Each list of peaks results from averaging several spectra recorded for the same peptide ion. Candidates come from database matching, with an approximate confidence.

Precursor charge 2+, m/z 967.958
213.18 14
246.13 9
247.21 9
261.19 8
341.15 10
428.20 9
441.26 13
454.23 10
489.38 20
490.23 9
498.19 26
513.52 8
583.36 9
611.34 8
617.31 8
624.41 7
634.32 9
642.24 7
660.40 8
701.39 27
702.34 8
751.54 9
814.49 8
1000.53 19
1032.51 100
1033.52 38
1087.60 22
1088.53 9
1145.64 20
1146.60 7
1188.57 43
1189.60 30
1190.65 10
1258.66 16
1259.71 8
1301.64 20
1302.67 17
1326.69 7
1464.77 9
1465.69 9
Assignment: N[Deamidated]AIGNYITSGELPDENAR
Posterior probability: 0.50
Other candidates: NAIGN[Deamidated]YITSGELPDENAR 0.45
Protein: AMP nucleosidase (amn, P0AE12) | Organism: Escherichia coli
What each peak is, assuming the first:
y2: 246.13
b5-NH3: 454.23
y4: 489.38
b6-NH3: 617.31
b6: 634.32
y12-H2O 2+: 642.24
y6: 701.39
y6 isotope: 702.34
y7: 814.49
y9: 1000.53
y10: 1087.60
y10 isotope: 1088.53
y11: 1188.57
y11 isotope: 1189.60
y12: 1301.64
y12 isotope: 1302.67
y13: 1464.77
y13 isotope: 1465.69

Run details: The sample analysed here came from Escherichia coli. The technique used to fragment the peptides was HCD. Fragment tolerance: 0.5 m/z.